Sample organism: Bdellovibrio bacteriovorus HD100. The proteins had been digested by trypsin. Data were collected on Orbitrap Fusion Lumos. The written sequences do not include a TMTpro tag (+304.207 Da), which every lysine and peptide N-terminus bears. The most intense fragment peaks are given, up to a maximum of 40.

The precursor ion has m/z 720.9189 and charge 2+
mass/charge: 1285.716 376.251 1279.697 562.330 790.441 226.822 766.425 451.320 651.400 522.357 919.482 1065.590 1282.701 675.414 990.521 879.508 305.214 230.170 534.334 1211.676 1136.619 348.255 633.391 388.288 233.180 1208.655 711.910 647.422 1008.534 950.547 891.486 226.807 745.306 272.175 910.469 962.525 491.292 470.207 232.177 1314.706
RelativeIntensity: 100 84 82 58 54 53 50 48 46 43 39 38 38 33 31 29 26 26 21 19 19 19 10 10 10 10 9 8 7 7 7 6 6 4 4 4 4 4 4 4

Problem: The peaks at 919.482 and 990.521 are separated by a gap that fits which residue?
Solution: The gap comes to 71.039. The residue that fits is alanine (A), residue mass 71.037.

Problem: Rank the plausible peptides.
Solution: AWIDEAK
Estimated confidence: firm

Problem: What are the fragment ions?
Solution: intact tag 305.214, a1 348.255, b1 376.251, y1 451.320, y2 522.357, a2 534.334, b2 562.330, y3-H2O 633.391, a3 647.422, y3 651.400, b3 675.414, prec-H2O++ 711.910, y4 766.425, b4 790.441, y5 879.508, a5 891.486, b5 919.482, a6 962.525, b6 990.521, y6 1065.590

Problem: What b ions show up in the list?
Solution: b1, b2, b3, b4, b5 and b6.

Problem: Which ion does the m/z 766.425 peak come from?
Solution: m/z: 766.425 | Ion: y4 | Description: the last 4 residues (DEAK), charge 1+

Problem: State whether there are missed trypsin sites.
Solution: No missed sites.